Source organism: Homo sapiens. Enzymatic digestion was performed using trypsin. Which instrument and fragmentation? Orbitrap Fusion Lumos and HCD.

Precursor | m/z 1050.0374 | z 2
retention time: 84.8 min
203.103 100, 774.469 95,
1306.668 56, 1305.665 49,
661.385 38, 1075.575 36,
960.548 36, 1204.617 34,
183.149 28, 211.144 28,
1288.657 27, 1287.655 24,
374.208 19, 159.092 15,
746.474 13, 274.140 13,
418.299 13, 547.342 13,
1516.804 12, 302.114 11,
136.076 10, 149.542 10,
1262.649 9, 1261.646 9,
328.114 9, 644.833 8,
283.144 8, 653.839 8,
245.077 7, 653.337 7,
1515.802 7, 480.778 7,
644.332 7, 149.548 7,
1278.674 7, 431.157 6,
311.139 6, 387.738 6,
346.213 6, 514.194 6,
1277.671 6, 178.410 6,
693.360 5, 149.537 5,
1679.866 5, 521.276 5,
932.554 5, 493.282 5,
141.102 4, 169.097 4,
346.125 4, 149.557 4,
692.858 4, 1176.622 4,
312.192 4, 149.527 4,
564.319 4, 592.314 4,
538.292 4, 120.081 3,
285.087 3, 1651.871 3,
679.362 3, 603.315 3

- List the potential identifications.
  [TMTpro]-LENIWDETPLYFAPS
Chance of being right: 99%
Next best: none

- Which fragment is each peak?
  immonium F: 120.081
immonium Y: 136.076
AP-CO internal: 141.102
immonium W: 159.092
AP internal: 169.097
PL-CO internal: 183.149
y2: 203.103
PL internal: 211.144
DE internal: 245.077
y3: 274.140
YF-CO internal: 283.144
WD internal: 302.114
YF internal: 311.139
TPL internal: 312.192
DET-H2O internal: 328.114
DET internal: 346.125
PLY internal: 374.208
b1: 418.299
WDE internal: 431.157
PLYF internal: 521.276
b2: 547.342
PLYFA internal: 592.314
b3: 661.385
a4: 746.474
b4: 774.469
a5: 932.554
b5: 960.548
b6: 1075.575
a7: 1176.622
b7: 1204.617
a8: 1277.671
a8 13C: 1278.674
b8-H2O: 1287.655
b8-H2O 13C: 1288.657
b8: 1305.665
b8 13C: 1306.668
b10: 1515.802
b10 13C: 1516.804

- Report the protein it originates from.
  NAD(P)H dehydrogenase [quinone] 1 (NQO1, P15559), residues 212 to 226.

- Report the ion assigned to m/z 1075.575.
  The ion observed at m/z 1075.575 is b6. It represents the first 6 residues (LENIWD), charge 1+.

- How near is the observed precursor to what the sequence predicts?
  The mass error is +0.9 ppm, as the calculated m/z is 1050.0365.

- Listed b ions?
  b1, b2, b3, b4, b5, b6, b7, b8 and b10.